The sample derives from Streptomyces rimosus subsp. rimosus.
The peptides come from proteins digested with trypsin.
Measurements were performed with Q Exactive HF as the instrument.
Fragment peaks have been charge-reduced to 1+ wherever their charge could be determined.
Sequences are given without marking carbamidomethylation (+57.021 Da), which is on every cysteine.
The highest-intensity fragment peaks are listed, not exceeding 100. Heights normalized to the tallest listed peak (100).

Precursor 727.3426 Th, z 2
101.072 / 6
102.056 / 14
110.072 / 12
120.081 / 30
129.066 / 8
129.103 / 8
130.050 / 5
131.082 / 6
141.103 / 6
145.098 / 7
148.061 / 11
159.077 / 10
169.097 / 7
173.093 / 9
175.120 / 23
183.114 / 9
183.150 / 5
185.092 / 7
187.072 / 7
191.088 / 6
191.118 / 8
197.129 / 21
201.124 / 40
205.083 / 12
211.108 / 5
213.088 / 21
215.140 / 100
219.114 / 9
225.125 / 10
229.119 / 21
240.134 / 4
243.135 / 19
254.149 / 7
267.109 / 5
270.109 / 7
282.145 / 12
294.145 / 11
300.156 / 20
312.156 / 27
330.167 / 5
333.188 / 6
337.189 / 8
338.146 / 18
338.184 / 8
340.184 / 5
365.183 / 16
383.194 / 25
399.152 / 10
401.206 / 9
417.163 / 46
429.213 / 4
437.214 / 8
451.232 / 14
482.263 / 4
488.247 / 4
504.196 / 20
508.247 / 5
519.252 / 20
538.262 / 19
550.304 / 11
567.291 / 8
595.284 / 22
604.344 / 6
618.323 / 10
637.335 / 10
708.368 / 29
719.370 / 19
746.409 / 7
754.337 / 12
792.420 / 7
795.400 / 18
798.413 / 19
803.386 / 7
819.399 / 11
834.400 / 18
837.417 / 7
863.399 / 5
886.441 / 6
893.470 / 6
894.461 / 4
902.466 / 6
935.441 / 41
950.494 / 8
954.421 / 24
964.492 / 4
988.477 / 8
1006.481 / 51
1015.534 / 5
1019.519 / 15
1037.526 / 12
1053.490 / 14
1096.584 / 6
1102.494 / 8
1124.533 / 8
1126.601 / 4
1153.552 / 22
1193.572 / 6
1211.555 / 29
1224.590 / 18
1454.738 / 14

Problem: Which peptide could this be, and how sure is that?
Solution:
#1 EISAVAEHISPDGE (confident)

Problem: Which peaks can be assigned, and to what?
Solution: 102.06 -> a1, 110.07 -> immonium H, 130.05 -> y1-H2O, 148.06 -> y1, 187.07 -> y2-H2O, 205.08 -> y2, 215.14 -> a2, 225.13 -> b2-H2O, 243.14 -> b2, 270.11 -> internal PDG, 282.15 -> internal VAE-H2O, 300.16 -> internal VAE, 312.16 -> b3-H2O, 330.17 -> b3, 338.15 -> internal AEH, 338.18 -> internal HIS, 383.19 -> b4-H2O, 399.15 -> y4-H2O, 401.21 -> b4, 417.16 -> y4, 437.21 -> internal VAEH, 451.23 -> internal AEHI, 482.26 -> b5-H2O, 504.20 -> y5, 754.34 -> y7, 819.40 -> b8-H2O, 837.42 -> b8, 950.49 -> b9, 954.42 -> y9, 1019.52 -> b10-H2O, 1037.53 -> b10, 1053.49 -> y10, 1124.53 -> y11, 1211.56 -> y12